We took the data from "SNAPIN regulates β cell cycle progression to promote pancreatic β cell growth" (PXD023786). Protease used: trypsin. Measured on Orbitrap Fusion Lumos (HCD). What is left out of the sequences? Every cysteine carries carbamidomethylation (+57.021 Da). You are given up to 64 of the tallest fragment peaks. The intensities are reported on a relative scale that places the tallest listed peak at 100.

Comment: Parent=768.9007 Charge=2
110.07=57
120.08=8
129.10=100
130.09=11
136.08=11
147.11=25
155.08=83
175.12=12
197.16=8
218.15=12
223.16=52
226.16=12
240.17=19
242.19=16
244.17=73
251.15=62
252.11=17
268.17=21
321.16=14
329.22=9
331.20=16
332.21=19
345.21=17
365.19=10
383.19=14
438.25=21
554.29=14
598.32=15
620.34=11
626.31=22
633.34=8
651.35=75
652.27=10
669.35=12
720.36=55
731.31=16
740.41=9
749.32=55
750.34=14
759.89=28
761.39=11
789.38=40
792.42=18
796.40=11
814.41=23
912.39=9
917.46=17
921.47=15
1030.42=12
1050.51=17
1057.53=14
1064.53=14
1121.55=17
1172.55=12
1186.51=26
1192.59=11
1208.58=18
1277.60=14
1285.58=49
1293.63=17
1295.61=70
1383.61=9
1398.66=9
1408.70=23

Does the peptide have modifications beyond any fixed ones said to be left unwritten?
No.

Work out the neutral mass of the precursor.
Taking the proton mass 1.00728 off the m/z and then multiplying by 2 gives 1535.787 Da.

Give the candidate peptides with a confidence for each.
KLSSAEETAFQTPK
Assignment confidence: 99%

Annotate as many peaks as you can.
  120.08 F immonium
  129.10 y1-H2O
  130.09 y1-NH3
  147.11 y1
  226.16 y2-H2O
  242.19 b2
  244.17 y2
  329.22 b3
  345.21 y3
  598.32 b6-H2O
  620.34 y5
  759.89 prec-H2O++
  792.42 y7
  917.46 b9
  921.47 y8
  1050.51 y9
  1064.53 b10
  1121.55 y10
  1192.59 b11
  1208.58 y11
  1277.60 y12-H2O
  1293.63 b12
  1295.61 y12
  1408.70 y13

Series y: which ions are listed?
y1, y2, y3, y5, y7, y8, y9, y10, y11, y12 and y13.

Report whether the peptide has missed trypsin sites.
Cleavage was missed after K1, for a total of 1.